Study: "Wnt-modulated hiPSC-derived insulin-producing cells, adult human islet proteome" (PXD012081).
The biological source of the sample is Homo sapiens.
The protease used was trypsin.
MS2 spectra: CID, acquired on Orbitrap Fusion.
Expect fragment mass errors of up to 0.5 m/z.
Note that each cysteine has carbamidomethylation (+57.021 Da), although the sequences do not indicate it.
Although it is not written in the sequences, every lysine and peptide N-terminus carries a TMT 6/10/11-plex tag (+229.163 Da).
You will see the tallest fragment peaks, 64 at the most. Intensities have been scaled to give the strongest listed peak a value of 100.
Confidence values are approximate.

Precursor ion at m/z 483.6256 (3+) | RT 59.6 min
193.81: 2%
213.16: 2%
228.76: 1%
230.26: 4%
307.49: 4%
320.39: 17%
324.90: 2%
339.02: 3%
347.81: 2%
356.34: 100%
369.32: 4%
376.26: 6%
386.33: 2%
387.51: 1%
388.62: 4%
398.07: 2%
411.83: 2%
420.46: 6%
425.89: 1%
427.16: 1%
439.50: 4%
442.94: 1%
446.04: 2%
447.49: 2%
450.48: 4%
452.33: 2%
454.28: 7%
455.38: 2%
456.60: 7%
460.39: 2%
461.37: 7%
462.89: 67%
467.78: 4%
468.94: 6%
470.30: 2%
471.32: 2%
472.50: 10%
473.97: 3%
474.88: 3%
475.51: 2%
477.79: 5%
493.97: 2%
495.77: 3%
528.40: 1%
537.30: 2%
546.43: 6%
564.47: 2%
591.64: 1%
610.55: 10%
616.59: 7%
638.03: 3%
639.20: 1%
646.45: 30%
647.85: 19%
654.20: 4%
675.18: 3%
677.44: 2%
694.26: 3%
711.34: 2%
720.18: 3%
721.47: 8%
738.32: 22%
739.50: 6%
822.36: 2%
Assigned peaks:
y1 +K 376.26
y2 +S 462.89
y3 +F 610.55
y4 +Q 738.32
b4 711.34
b4^2 356.34
b7^2 +QFS 537.30
y4 isotope 739.50
Sequence: RLPDQFSK - very strong, 99%
Chemical formula: C60[13C]8H111N15[15N]2O17
Monoisotopic mass: 1447.8553 Da
Error: -0.2 ppm
Intensity explained: 48%
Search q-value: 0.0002
Organism: Homo sapiens
Order taken from the database: R1-D4